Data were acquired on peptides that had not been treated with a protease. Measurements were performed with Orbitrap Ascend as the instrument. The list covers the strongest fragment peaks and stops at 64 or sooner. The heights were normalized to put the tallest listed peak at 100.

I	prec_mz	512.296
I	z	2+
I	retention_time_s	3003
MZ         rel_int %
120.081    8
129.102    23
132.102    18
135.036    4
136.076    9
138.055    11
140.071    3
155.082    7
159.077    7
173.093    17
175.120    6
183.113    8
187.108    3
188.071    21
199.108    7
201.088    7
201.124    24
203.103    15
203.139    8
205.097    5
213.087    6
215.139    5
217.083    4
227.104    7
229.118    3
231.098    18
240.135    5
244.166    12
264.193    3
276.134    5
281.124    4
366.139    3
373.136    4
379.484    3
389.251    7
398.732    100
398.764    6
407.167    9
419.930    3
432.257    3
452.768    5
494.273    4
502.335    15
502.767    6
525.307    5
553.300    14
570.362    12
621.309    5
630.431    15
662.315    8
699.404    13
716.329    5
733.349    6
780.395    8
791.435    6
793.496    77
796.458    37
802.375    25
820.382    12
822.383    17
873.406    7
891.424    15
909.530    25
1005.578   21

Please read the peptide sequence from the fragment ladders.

Charge 2+ and m/z 512.296 put the neutral mass of the precursor at 1022.577 Da.

y-ion ladder, read starting at the C-terminus, from H2O plus a proton (19.018):
y1 132.102: +113.084 = L/I
y3 389.251: +257.149 = a gap consistent with E + K, or R + T
y4 502.335: +113.084 = L/I
y5 630.431: +128.096 = K
y6 793.496: +163.065 = Y
Delta mass, final y ion to intact peptide (MH+): 230.09 = a gap consistent with E + T

b ions, from the N-terminus, starting at a proton (1.007):
b2 231.098: +230.091 = a gap consistent with E + T, or M + V
b? 791.435: +560.337 = an unassigned stretch
The whole peptide (MH+ - H2O) lies 214.14 above the last b ion, matching a gap consistent with L/I + T

Across the two ladders, b 791.435 to the complement of y 389.251: 156.09 = R
Across the two ladders, b 791.435 to the complement of y 132.102: 101.06 = T

Sequence with mass gaps: [gap 230.091]YKLRTL. I and L are not distinguished.

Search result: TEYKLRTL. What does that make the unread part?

Gap 230.091 -> TE (230.090)
The whole peptide comes to 1022.576 Da, against 1022.577 measured.

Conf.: almost certain
Fragment matches: [(132.102, "y1"), (136.076, "Imm-Y"), (203.103, "a2"), (213.087, "b2-H2O"), (215.139, "y2-H2O"), (231.098, "b2"), (389.251, "y3"), (452.768, "y7-H2O^2"), (502.335, "y4"), (630.431, "y5"), (791.435, "b6"), (793.496, "y6")]